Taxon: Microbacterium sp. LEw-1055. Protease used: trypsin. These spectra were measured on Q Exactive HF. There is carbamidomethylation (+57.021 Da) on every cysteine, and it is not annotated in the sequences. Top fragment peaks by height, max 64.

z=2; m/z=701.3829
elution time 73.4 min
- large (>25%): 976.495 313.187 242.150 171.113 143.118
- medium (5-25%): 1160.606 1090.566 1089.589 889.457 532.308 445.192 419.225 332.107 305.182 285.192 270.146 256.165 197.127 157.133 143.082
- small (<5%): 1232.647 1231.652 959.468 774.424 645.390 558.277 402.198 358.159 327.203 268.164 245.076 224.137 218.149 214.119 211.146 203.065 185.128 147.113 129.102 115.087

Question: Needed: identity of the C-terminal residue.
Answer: Lysine (K)

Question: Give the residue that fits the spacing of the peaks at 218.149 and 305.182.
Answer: Here the gap is 87.033, a match for serine (S) with its residue mass of 87.032.

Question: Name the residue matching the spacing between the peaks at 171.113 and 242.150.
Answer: gap=71.037; residue=alanine (A); residue mass=71.037

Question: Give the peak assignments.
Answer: [(147.113, "y1 +K"), (218.149, "y2 +A"), (305.182, "y3 +S"), (419.225, "y4 +N"), (532.308, "y5 +L"), (645.390, "y6 +L"), (889.457, "y8 +DE"), (976.495, "y9 +S"), (1089.589, "y10 +I"), (1160.606, "y11 +A"), (1231.652, "y12 +A"), (171.113, "b2 +AV"), (242.150, "b3 +A"), (313.187, "b4 +A"), (129.102, "y1-H2O"), (402.198, "y4-NH3"), (959.468, "y9-NH3"), (224.137, "b3-H2O"), (143.118, "a2"), (285.192, "a4"), (115.087, "AA-CO internal"), (143.082, "AA internal"), (157.133, "AI-CO internal"), (185.128, "AI internal"), (203.065, "SD internal"), (245.076, "DE internal"), (256.165, "AAI internal"), (332.107, "SDE internal"), (358.159, "DEL internal"), (445.192, "ISDE internal"), (1232.647, "y12 M+1")]

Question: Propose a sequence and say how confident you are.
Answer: AVAAISDELLNSAK - high, 99%

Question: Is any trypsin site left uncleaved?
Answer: Zero missed sites.

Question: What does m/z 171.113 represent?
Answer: The signal at m/z 171.113 is annotated b2: the first 2 residues (AV), charge 1+.

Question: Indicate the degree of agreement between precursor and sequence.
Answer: Theory gives m/z 701.3828; the error is then +0.1 ppm.